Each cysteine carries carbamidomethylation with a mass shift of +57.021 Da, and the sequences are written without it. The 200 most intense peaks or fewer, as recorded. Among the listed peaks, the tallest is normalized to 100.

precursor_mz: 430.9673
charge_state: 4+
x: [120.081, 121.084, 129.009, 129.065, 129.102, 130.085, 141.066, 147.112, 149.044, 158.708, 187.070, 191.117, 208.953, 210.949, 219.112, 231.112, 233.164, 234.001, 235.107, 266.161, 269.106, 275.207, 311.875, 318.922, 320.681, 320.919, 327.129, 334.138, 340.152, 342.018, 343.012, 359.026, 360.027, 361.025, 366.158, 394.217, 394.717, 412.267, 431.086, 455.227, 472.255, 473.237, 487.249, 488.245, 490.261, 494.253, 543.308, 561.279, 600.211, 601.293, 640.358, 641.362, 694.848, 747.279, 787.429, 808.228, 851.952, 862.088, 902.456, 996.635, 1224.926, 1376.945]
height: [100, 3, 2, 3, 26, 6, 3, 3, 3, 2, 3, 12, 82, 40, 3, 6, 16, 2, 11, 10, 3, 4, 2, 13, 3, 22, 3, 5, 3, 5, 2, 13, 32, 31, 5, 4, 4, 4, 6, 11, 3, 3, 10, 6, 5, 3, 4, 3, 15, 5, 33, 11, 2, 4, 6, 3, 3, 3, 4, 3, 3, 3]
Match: KQN(deam)TQFADFPMHKK
Conf.: 50%
Other possibilities: KQ(deam)NTQFADFPMHKK - 35%; KQNTQ(deam)FADFPMHKK - 10%
Measured neutral mass: 1719.840 Da
Assigned peaks (first sequence): 120.08 is b2-H2O++, 129.10 is y1-H2O+, 130.09 is y1-NH3+, 147.11 is y1+, 275.21 is y2+, 320.68 is y5++, 334.14 is internal FAD, 366.16 is internal PMH, 394.22 is y6++, 412.27 is y3+, 455.23 is b4-H2O+, 473.24 is b4+, 487.25 is y8++, 494.25 is internal PMHK, 543.31 is y4+, 601.29 is b5+, 640.36 is y5+, 641.36 is y5+ isotope, 787.43 is y6+, 902.46 is y7+

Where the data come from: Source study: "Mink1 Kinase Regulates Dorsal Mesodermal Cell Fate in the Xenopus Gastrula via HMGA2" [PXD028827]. Biological source: Xenopus tropicalis. Acquired on LTQ Orbitrap Elite.